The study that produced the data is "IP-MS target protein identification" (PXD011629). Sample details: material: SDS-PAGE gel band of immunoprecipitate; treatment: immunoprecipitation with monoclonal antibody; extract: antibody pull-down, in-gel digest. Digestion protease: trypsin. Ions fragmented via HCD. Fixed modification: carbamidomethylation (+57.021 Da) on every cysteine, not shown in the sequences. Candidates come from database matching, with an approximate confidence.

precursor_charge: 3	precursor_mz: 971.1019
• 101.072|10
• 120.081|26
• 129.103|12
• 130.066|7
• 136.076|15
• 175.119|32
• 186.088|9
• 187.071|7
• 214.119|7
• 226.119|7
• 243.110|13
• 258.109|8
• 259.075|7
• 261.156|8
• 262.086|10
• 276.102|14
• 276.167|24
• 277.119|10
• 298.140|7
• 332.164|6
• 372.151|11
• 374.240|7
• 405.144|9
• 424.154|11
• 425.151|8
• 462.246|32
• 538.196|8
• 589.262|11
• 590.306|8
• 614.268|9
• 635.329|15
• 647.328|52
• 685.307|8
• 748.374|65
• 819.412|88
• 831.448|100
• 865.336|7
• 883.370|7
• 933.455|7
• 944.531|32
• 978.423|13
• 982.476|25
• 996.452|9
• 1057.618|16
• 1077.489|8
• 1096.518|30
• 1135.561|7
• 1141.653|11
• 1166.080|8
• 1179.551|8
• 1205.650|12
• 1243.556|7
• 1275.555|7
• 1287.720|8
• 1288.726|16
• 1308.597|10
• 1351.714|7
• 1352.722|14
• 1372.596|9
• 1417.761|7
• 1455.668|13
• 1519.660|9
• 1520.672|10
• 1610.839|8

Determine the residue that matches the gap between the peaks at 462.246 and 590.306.
Observed 128.060, residue mass 128.059, matched to glutamine (Q).

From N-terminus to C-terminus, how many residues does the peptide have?
26 residues.

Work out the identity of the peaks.
y1 +R at 175.12, y2 +T at 276.17, y3 +W at 462.25, y4 +Q at 590.31, y5 +G at 647.33, y6 +T at 748.37, y7 +A at 819.41, y8 +Y at 982.48, y9 +N at 1096.52, y10 +M[+15.9949] at 1243.56, y11 +E at 1372.60, y12 +F at 1519.66, b2 +AD at 187.07, b4 +GQ at 372.15, b9 at 865.34, b10 +L at 978.42, b11 +V at 1077.49, y10-64 at 1179.55, y11-64 at 1308.60, y12-64 at 1455.67, b13-18 at 1275.56, int GQ at 186.09, int GQG at 243.11, int M[+15.9949]N at 262.09, int FE at 277.12, int FEM[+15.9949] at 424.15, int M[+15.9949]NY at 425.15, int FEM[+15.9949]N at 538.20, imm(Q) at 101.07, imm(F) at 120.08, imm(Y) at 136.08, y12 M+1 at 1520.67

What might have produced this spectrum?
ADGQGSTTM[+15.9949]LVDTVFEM[+15.9949]NYATGQWTR
Certainty: 99%